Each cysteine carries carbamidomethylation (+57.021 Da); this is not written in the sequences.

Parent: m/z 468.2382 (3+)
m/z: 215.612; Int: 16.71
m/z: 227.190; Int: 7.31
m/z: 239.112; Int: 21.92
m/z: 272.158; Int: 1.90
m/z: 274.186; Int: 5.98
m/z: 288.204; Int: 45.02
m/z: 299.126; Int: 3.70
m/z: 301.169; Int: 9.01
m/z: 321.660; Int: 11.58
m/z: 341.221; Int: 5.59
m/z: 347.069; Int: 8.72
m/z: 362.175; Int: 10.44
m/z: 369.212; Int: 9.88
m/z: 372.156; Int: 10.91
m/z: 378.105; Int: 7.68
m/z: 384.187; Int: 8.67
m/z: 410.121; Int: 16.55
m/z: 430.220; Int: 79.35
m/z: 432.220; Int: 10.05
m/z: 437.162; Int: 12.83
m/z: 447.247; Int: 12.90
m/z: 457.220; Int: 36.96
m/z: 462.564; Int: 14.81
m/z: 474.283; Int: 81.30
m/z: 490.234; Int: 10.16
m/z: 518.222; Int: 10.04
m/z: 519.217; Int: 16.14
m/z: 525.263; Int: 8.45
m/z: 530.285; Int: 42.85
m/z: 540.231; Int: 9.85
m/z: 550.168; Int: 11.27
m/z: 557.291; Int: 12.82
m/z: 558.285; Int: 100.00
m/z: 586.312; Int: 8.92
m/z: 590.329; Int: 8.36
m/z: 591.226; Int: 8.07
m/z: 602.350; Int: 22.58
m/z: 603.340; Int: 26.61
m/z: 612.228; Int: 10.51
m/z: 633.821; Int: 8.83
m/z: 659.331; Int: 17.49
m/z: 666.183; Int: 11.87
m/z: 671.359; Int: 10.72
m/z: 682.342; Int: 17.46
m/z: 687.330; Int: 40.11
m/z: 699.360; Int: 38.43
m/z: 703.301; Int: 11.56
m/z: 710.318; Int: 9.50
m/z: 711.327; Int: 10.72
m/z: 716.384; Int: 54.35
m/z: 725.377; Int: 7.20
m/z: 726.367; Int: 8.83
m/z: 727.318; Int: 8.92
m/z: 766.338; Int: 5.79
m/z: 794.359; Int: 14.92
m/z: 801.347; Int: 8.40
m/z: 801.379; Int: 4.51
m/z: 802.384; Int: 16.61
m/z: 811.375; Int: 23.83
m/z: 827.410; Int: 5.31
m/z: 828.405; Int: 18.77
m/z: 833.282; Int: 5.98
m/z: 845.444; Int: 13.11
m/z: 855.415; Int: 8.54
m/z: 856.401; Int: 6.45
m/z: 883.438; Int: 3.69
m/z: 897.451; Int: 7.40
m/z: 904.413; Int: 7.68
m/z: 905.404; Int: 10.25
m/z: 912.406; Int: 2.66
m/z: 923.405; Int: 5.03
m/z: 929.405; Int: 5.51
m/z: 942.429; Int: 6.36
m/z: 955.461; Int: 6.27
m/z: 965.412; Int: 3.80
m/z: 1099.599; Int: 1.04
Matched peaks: 215.612 b3++; 288.204 y2; 430.220 b3; 462.564 parent-NH3+++; 474.283 y3; 530.285 a4; 558.285 b4; 602.350 y4; 659.331 a5; 687.330 b5; 699.360 y5-NH3; 716.384 y5; 801.379 b6; 827.410 y6-H2O; 828.405 y6-NH3; 912.406 b7-NH3; 955.461 y7-H2O
Top candidate: RLCQENQWLR (prob. 0.99)
Theoretical neutral mass: 1401.6936 Da
Share of listed intensity explained: 49%
Bond coverage: 6 of 9
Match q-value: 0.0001

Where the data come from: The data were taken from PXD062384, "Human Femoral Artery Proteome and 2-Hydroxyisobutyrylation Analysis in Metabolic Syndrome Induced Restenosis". organism=Homo sapiens. The digesting enzyme was trypsin. Instrument | timsTOF Pro. Charge deconvolution was applied to those fragments whose charge was readable.